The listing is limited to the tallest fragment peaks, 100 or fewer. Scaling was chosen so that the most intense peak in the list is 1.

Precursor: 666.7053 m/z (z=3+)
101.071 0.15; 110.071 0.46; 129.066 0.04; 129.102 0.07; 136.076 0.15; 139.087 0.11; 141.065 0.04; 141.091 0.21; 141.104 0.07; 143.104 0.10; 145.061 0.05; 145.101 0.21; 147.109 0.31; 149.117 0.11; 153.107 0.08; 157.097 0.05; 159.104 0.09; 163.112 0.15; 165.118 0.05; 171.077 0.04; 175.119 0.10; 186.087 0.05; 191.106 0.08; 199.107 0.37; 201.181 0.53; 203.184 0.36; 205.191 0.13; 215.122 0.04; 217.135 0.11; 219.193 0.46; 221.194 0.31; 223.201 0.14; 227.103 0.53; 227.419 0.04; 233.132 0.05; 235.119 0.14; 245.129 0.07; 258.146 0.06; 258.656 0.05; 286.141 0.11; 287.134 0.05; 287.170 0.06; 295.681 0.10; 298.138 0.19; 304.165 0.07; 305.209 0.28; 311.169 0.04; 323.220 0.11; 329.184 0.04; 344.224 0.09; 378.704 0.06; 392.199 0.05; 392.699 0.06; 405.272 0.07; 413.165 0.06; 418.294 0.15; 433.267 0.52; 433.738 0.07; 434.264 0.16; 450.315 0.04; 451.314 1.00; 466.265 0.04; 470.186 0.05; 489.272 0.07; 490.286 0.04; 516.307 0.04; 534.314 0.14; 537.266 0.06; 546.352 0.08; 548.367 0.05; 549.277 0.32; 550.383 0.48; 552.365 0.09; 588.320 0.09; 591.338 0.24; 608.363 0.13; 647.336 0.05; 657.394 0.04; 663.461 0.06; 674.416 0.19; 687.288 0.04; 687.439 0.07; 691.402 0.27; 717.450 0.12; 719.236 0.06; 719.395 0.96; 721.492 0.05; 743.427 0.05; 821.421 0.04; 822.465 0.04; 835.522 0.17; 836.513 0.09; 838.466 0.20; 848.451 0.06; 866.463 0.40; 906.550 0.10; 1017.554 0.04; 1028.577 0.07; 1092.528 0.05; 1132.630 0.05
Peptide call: [+304.2054]-QTGQFPEAN[+0.9840]GLVK[+304.2054]
Probability: 98%
Mods: an iTRAQ 8-plex tag on the N-terminus, deamidation on N9 and an iTRAQ 8-plex tag on K13
Share of listed intensity explained: 38%
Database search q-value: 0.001
Observed mass: 1997.094 Da
Order not fixed by the main ion series: P6-E7, N9-G10
Annotated peaks:
m/z 101.071: imm Q
m/z 287.134: int(TGQ)
m/z 298.138: int(PEA)
m/z 305.209: whole tag
m/z 405.272: a(1)
m/z 413.165: int(PEAN[+0.9840])
m/z 433.267: b(1)
m/z 451.314: y(1)
m/z 470.186: int(PEAN[+0.9840]G)
m/z 516.307: b(2)-H2O
m/z 534.314: b(2)
m/z 550.383: y(2)
m/z 591.338: b(3)
m/z 663.461: y(3)
m/z 691.402: a(4)
m/z 719.395: b(4)
m/z 835.522: y(5)
m/z 838.466: a(5)
m/z 848.451: b(5)-H2O
m/z 866.463: b(5)
m/z 906.550: y(6)
m/z 1132.630: y(8)

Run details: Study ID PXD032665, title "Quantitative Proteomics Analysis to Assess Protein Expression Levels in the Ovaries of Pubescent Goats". The sample material stems from Capra hircus. Sample conditions: strain: Anhui white goat; material: ovary; itraq mix: prepubertal and pubertal ovaries. Protein cleavage by trypsin. Data acquired on Q Exactive HF.